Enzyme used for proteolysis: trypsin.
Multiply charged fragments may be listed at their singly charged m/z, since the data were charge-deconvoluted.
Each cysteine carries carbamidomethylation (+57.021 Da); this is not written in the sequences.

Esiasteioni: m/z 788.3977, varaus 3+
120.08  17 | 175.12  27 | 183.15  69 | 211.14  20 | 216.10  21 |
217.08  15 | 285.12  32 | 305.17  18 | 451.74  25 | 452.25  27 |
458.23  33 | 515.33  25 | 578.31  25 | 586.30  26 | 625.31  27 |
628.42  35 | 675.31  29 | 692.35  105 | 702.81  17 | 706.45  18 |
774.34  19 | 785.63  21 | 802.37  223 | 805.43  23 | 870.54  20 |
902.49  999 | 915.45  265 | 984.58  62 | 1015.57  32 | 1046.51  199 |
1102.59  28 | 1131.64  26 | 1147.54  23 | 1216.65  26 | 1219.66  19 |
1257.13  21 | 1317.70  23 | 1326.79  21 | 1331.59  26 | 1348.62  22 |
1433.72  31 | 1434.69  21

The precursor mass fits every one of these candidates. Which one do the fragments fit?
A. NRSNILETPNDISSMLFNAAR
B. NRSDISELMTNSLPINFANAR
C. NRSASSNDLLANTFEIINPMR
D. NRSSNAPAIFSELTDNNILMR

Answer: B, NRSDISELMTNSLPINFANAR.

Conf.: near certain
Interpreted peaks:
| m/z | ion |
|---|---|
| 902.49 | y8 |
| 915.45 | b8 |
| 802.37 | b7 |
| 1046.51 | b9 |
| 692.35 | y6 |
| 183.15 | internal LP-CO |
| 458.23 | b8++ |
| 1015.57 | y9 |
| 675.31 | y6-NH3 |
| 1102.59 | y10 |
| 452.25 | y8++ M+1 |
| 175.12 | y1 |
| 1331.59 | b12-NH3 |
| 586.30 | b5 |
| 1216.65 | y11 |
| 451.74 | y8++ |
| 578.31 | y5 |
| 1317.70 | y12 |
| 805.43 | y7 |
| 1147.54 | b10 |
| 1348.62 | b12 |
| 216.10 | internal TN |
| 211.14 | internal LP |
| 120.08 | imm. F |
| 217.08 | internal SE |